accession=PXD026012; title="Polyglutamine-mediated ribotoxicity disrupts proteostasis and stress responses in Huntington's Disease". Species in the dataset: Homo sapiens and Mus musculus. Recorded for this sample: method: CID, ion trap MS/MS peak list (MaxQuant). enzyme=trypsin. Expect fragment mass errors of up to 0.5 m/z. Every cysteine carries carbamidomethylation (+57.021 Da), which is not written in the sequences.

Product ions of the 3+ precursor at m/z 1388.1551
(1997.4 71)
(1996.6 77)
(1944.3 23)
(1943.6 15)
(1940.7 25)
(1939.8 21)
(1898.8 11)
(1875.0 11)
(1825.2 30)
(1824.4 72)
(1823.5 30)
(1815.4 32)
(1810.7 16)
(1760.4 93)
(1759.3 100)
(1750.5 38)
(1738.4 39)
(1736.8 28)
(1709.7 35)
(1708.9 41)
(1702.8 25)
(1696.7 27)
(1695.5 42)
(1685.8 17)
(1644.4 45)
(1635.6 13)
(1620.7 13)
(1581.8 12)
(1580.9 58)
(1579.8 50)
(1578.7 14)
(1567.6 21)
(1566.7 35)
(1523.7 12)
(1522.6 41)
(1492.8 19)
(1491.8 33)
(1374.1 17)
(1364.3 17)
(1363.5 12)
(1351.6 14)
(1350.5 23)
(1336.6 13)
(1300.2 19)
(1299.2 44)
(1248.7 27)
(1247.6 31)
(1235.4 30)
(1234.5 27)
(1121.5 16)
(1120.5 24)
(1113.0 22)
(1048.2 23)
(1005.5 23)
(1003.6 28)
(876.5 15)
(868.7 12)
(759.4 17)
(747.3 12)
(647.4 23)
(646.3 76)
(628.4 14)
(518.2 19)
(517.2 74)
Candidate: [+43.0058]-KEDSDEEEDDDSEEDEEDDEDEDEDEDEIEPAAMK
Assignment confidence: 40%
Close rivals: K[+43.0058]EDSDEEEDDDSEEDEEDDEDEDEDEDEIEPAAMK (20%)
Marked peaks for the first candidate:
- 1759.3: b29++
- 1996.6: y34++
- 646.3: y6
- 517.2: y5
- 1580.9: b26++
- 1579.8: y27++
- 1644.4: y28++
- 1299.2: y22++
- 1695.5: b14
- 1708.9: y29++
- 1566.7: b13
- 1491.8: y13
- 1247.6: y11
- 1823.5: b30++
- 1235.4: b10
- 1003.6: y9
- 1248.7: y11 isotope
- 1234.5: y21++
- 1702.8: b28++
- 1940.7: b16 isotope
- 1120.5: b9
- 1005.5: b8
- 1048.2: y18++
- 1350.5: b11
- 647.4: y6 isotope
- 1939.8: b16
- 1567.6: b13 isotope
- 518.2: y5 isotope
- 1492.8: y13 isotope
- 759.4: y7
- 1121.5: b9 isotope
- 1810.7: b15
- 1943.6: b33++
- 876.5: b7
- 1351.6: b11 isotope
- 628.4: y6-H2O
- 1620.7: y14
- 1336.6: b22++
- 1363.5: y23++
- 868.7: y15++
- 747.3: b6
- 1898.8: b32-H2O++